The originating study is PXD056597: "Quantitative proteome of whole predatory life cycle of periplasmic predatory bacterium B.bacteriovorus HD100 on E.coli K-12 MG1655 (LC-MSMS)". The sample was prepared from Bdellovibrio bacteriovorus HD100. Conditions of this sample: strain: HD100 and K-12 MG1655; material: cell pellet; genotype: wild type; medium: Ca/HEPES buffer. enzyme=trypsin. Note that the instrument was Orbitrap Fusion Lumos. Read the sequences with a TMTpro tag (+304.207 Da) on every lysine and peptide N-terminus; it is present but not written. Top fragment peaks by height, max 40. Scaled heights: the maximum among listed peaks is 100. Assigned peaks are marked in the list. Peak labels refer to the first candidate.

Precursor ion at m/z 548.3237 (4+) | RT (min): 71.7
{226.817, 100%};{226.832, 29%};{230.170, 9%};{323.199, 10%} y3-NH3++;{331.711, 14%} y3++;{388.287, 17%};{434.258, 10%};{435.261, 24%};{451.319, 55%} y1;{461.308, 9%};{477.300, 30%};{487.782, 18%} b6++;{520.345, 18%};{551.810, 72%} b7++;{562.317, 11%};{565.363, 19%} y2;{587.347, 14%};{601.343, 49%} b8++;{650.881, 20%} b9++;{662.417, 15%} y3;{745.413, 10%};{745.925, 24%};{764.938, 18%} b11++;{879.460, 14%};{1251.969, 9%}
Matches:
- DREGIVQVVLDPNK: high
Modified residues: only the fixed ones
Monoisotopic mass: 2189.2665 Da
Mass error: -0.4 ppm
Explained intensity: 47%
Organism: Bdellovibrio bacteriovorus
Order taken from the database: D1-V6, L10-D11